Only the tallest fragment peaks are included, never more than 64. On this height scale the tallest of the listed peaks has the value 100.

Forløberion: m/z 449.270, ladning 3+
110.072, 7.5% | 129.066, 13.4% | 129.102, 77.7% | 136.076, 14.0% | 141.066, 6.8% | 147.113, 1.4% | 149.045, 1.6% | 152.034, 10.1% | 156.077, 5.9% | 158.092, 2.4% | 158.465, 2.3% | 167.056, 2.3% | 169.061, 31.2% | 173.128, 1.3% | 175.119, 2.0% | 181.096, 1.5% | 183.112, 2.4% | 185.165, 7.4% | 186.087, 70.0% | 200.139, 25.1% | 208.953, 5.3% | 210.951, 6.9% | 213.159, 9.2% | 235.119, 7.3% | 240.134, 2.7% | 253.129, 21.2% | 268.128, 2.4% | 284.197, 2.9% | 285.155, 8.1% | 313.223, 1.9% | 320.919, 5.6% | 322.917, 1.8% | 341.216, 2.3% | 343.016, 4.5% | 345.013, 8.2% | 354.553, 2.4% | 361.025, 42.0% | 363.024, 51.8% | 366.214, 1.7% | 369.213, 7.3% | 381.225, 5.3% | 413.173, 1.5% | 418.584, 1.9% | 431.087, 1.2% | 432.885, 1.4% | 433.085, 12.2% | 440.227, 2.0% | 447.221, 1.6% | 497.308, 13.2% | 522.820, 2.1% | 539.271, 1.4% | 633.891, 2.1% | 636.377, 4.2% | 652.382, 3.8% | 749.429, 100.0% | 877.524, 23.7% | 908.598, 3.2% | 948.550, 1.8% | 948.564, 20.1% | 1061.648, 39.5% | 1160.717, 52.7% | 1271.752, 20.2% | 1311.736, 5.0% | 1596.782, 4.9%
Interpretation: GQVLAKPGTIKPH [99%]
Mods: none | Molecular formula: C61H104N18O16 | Calculated monoisotopic mass: 1344.7878 Da | Bonds covered: 9 of 12 | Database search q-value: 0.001 | Organism: Escherichia coli | Cleavage: one end was not made by the enzyme
Fragment annotation:
  156.077 y1 +H
  253.129 y2 +P
  381.225 y3 +K
  652.382 y6 +GTI
  749.429 y7 +P
  877.524 y8 +K
  948.564 y9 +A
  1061.648 y10 +L
  354.553 y10^3
  1160.717 y11 +V
  186.087 b2 +GQ
  285.155 b3 +V
  235.119 y2-H2O
  366.214 y7-H2O^2
  1271.752 y12-NH3
  636.377 y12-NH3^2
  169.061 b2-NH3
  268.128 b3-NH3
  948.550 b10-NH3
  158.092 a2
  185.165 int VL-CO
  200.139 int AK
  213.159 int VL
  284.197 int VLA
  313.223 int LAK
  341.216 int QVL
  369.213 int PGTI
  497.308 int PGTIK
  110.072 imm(H)

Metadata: Sample species: Escherichia coli. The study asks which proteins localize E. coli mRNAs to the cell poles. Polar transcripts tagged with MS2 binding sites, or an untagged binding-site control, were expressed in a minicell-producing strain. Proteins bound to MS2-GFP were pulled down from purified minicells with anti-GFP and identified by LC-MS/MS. Conditions of this sample: strain: chi1488 (minicell-producing); material: minicells (cell poles); extract: anti-GFP pull-down of MS2-GFP-bound RNA, on-bead tryptic digest. Proteolysis: trypsin. Acquired on Q Exactive Plus. Where isotope peaks gave a fragment's charge, it was converted to its singly charged m/z.